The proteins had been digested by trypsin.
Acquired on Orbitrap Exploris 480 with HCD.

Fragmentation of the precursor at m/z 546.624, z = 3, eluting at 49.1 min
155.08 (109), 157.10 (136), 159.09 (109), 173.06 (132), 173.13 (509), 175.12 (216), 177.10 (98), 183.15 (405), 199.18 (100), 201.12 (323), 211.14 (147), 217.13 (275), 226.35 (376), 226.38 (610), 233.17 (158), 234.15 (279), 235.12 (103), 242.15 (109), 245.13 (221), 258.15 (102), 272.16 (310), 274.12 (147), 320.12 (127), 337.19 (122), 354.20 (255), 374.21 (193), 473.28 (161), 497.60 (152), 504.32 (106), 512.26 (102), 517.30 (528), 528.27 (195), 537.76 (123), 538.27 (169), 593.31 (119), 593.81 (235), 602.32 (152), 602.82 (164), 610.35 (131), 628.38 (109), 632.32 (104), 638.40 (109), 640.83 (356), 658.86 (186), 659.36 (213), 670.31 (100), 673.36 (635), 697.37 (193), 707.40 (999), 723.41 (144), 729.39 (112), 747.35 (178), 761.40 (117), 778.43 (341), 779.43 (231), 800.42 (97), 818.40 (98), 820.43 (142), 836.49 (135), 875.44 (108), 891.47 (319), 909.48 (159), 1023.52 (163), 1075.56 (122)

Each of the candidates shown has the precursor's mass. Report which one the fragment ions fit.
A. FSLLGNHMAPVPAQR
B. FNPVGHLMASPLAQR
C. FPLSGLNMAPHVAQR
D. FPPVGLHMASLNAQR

(C)
How many b and y ions match? 2 for A, 2 for B, 14 for C and 4 for D.

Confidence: 0.99
Identified fragments:
175.12 y1
374.21 y3
473.28 y4
610.35 y5
707.40 y6
354.20 y6++
778.43 y7
909.48 y8
1023.52 y9
512.26 y9++
640.83 y12++
697.37 y13++
497.60 y14+++
245.13 b2
729.39 b7
593.31 y5-NH3
761.40 y7-NH3
632.32 y12-NH3++
217.13 a2
258.15 internal LSG